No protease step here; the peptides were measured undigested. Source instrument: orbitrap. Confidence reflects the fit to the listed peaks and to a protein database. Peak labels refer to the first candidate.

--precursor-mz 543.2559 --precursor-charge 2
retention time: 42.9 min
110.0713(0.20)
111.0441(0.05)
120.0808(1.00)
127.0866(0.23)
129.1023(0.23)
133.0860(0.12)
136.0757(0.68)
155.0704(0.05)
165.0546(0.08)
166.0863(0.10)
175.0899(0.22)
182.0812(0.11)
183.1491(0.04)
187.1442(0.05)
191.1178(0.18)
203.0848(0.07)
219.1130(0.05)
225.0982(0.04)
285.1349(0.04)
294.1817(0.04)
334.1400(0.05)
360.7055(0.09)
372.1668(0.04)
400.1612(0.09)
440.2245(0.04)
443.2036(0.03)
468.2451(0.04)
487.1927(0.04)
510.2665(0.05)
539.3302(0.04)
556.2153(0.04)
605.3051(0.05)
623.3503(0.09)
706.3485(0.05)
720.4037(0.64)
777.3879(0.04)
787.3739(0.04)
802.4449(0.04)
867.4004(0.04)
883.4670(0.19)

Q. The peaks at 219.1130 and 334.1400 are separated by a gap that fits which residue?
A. A difference of 115.0270 is observed; it matches aspartate (D), residue mass 115.0269.

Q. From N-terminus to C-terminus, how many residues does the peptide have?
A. Its length is 9 residues.

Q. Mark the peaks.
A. y1+ +F at 166.0863 | y2+ +K at 294.1817 | y4+ +SS at 468.2451 | y5+ +H at 605.3051 | y7+ +DF at 867.4004 | b2+ +FA at 219.1130 | b3+ +D at 334.1400 | a2+ at 191.1178 | int(FHS) at 372.1668 | int(DFH) at 400.1612 | int(HSSK) at 440.2245 | int(DFHS) at 487.1927 | H immonium at 110.0713 | F immonium at 120.0808

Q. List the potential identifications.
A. FADFHSSKF
Posterior probability: 0.99

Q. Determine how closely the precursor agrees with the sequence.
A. Taking 543.2562 as the calculated m/z, the error equals -0.5 ppm.

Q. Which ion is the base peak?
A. Assignment for m/z 120.0808: F immonium, i.e. the immonium ion of phenylalanine.

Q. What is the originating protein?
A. Synergin gamma (SYNRG, Q9UMZ2), residues 776 to 784.

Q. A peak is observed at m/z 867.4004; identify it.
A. Identity of m/z 867.4004: y7+ - the last 7 residues (DFHSSKF), charge 1+.